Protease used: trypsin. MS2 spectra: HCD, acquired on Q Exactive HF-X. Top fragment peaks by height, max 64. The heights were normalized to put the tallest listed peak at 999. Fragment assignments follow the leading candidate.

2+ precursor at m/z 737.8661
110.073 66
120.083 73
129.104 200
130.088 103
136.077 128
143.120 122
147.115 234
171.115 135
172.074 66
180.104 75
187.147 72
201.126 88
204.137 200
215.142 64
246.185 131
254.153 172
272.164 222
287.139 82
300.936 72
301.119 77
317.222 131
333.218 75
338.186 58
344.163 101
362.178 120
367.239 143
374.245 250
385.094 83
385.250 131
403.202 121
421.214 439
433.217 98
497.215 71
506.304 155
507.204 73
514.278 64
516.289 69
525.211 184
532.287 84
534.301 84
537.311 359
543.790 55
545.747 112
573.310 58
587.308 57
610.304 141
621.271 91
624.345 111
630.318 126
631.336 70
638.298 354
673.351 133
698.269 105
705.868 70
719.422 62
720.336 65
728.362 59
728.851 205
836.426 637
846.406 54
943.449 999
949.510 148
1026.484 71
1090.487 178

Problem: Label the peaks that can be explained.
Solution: y1 +K = 147.115; y2 +V = 246.185; y6 = 630.318; y9 +PSE = 943.449; y10 +M(+15.99) = 1090.487; y10(2+) = 545.747; b2 +AV = 171.115; b3 +T = 272.164; b4 +L = 385.250; b5 +M(+15.99) = 532.287; y1-H2O = 129.104; y1-NH3 = 130.088; y10-CH4SO = 1026.484; b3-H2O = 254.153; b4-H2O = 367.239; b5-H2O = 514.278; a2 = 143.120; parent-CH4SO(2+) = 705.868; internal-TLM(+15.99) = 362.178

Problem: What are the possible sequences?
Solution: AVTLM(+15.99)PSEGPDDVK
How sure: 0.99

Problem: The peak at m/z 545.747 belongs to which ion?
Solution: Ion: y10(2+). m/z: 545.747. Corresponds to the last 10 residues (MPSEGPDDVK), charge 2+.

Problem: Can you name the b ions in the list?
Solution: b2, b3, b4 and b5.

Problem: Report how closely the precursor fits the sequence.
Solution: The m/z calculates to 737.8583, so the error is +10.5 ppm.